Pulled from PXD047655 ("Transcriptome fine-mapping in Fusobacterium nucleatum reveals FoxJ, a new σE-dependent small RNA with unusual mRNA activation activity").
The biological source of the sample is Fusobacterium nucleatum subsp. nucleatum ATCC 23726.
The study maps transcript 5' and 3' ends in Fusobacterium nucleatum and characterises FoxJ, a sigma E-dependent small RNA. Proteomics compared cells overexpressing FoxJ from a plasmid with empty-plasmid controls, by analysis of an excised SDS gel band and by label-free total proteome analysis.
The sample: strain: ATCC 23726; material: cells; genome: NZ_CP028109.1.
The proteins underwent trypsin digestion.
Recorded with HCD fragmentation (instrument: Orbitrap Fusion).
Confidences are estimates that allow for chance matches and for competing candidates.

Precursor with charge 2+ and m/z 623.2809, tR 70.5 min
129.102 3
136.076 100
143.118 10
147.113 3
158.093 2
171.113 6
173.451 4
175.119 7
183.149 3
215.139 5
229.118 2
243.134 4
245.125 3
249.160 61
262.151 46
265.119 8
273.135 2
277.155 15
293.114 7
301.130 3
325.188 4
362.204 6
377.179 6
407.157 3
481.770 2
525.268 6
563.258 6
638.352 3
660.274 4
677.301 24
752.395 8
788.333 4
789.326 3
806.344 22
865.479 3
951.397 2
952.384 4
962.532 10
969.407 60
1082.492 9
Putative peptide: YLYENWDSR
Probability: 99%
Chemical formula: C57H76N14O18 | Calculated mass: 1244.5462 Da | Matched intensity: 83% | Bond coverage: 8 of 8 | Protein match: ABC transporter, substrate-binding protein, family 5 (HMPREF0397_1636, D5REK1) | Protein's organism: Fusobacterium nucleatum
Assigned peaks: y1 175.119; y2 262.151; y3 377.179; y4 563.258; y5 677.301; y6 806.344; y7 969.407; y8 1082.492; b2 277.155; y1-NH3 158.093; y2-NH3 245.125; y5-NH3 660.274; y6-H2O 788.333; y7-H2O 951.397; y7-NH3 952.384; a2 249.160; internal-YE-CO 265.119; internal-NW-CO 273.135; internal-YE 293.114; internal-NW 301.130; internal-YEN 407.157; imm(Y) 136.076